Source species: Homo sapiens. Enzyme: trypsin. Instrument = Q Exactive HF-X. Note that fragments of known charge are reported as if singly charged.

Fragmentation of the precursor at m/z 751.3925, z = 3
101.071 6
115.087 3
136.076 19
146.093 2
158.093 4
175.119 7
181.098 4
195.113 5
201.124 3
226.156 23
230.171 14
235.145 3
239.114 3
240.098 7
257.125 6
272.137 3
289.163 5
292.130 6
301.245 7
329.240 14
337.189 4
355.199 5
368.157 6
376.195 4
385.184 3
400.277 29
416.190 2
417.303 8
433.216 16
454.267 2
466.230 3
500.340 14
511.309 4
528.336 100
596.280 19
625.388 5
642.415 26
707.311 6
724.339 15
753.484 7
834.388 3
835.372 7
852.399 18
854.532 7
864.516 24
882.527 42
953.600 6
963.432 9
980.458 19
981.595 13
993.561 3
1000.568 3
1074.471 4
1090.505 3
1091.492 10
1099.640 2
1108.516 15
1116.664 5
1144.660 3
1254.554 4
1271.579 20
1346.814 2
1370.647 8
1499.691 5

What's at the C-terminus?
R, that is, arginine.

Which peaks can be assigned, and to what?
175.119: y1 +R | 289.163: y3 +GG | 376.195: y4 +S | 433.216: y5 +G | 596.280: y6 +Y | 724.339: y7 +Q | 852.399: y8 +Q | 980.458: y9 +Q | 1108.516: y10 +Q | 1271.579: y11 +Y | 1370.647: y12 +V | 1499.691: y13 +E | 753.484: b5 | 882.527: b6 +E | 981.595: b7 +V | 1144.660: b8 +Y | 158.093: y1-17 | 272.137: y3-17 | 416.190: y5-17 | 707.311: y7-17 | 834.388: y8-18 | 835.372: y8-17 | 963.432: y9-17 | 1090.505: y10-18 | 1091.492: y10-17 | 1254.554: y11-17 | 864.516: b6-18 | 854.532: a6 | 953.600: a7 | 1116.664: a8 | 257.125: int QQ | 292.130: int YQ | 385.184: int QQQ | 101.071: immonium Q | 136.076: immonium Y | 230.171: intact tag

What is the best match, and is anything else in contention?
VAQPK(+229.16)EVYQQQQYGSGGR
How sure: high, 99%

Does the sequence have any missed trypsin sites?
The count is 1, after K5.